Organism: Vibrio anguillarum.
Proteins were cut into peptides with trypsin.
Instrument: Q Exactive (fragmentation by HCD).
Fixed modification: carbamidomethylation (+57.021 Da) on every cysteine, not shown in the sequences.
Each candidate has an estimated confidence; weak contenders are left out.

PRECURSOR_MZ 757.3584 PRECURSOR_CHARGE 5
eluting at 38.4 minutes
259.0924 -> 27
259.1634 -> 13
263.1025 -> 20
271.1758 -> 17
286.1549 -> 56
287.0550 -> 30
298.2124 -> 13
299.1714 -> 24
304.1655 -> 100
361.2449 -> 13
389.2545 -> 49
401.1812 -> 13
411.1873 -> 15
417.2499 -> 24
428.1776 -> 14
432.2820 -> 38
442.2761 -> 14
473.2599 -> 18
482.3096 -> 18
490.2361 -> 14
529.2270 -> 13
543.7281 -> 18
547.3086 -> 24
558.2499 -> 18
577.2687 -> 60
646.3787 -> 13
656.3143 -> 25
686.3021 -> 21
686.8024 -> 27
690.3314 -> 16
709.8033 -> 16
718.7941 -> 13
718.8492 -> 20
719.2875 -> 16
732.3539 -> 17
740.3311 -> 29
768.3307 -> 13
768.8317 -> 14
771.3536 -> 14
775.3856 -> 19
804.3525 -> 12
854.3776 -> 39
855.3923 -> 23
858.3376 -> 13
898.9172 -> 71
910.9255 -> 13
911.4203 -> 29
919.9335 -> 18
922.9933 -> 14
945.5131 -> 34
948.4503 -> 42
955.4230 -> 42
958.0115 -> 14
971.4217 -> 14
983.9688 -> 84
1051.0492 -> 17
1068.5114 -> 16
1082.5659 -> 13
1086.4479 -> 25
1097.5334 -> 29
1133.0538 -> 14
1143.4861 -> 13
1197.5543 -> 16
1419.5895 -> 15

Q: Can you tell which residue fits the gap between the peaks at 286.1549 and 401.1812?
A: A residue mass of 115.0269, that of aspartate (D), matches the observed gap of 115.0263.

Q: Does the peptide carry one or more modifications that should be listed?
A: None.

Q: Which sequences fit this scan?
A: VWDQQGHEYIDFAGGIAVSCLGHCHPAMVDAITK, very high

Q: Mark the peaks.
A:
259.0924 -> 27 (?)
259.1634 -> 13 (?)
263.1025 -> 20 (?)
271.1758 -> 17 (?)
286.1549 -> 56 (b2)
287.0550 -> 30 (?)
298.2124 -> 13 (?)
299.1714 -> 24 (int(AGGI))
304.1655 -> 100 (?)
361.2449 -> 13 (y3)
389.2545 -> 49 (?)
401.1812 -> 13 (b3)
411.1873 -> 15 (?)
417.2499 -> 24 (?)
428.1776 -> 14 (?)
432.2820 -> 38 (y4)
442.2761 -> 14 (?)
473.2599 -> 18 (y9 2+)
482.3096 -> 18 (?)
490.2361 -> 14 (?)
529.2270 -> 13 (?)
543.7281 -> 18 (?)
547.3086 -> 24 (y5)
558.2499 -> 18 (?)
577.2687 -> 60 (?)
646.3787 -> 13 (y6)
656.3143 -> 25 (y18 3+)
686.3021 -> 21 (b11 2+)
686.8024 -> 27 (b11 2+ isotope)
690.3314 -> 16 (y12 2+)
709.8033 -> 16 (?)
718.7941 -> 13 (?)
718.8492 -> 20 (y13 2+)
719.2875 -> 16 (?)
732.3539 -> 17 (?)
740.3311 -> 29 (?)
768.3307 -> 13 (?)
768.8317 -> 14 (?)
771.3536 -> 14 (?)
775.3856 -> 19 (y14 2+)
804.3525 -> 12 (?)
854.3776 -> 39 (?)
855.3923 -> 23 (y15 2+)
858.3376 -> 13 (?)
898.9172 -> 71 (y16 2+)
910.9255 -> 13 (?)
911.4203 -> 29 (?)
919.9335 -> 18 (?)
922.9933 -> 14 (?)
945.5131 -> 34 (y9)
948.4503 -> 42 (y17 2+)
955.4230 -> 42 (?)
958.0115 -> 14 (?)
971.4217 -> 14 (?)
983.9688 -> 84 (y18 2+)
1051.0492 -> 17 (?)
1068.5114 -> 16 (?)
1082.5659 -> 13 (y10)
1086.4479 -> 25 (?)
1097.5334 -> 29 (y21 2+)
1133.0538 -> 14 (y22 2+)
1143.4861 -> 13 (b9)
1197.5543 -> 16 (?)
1419.5895 -> 15 (?)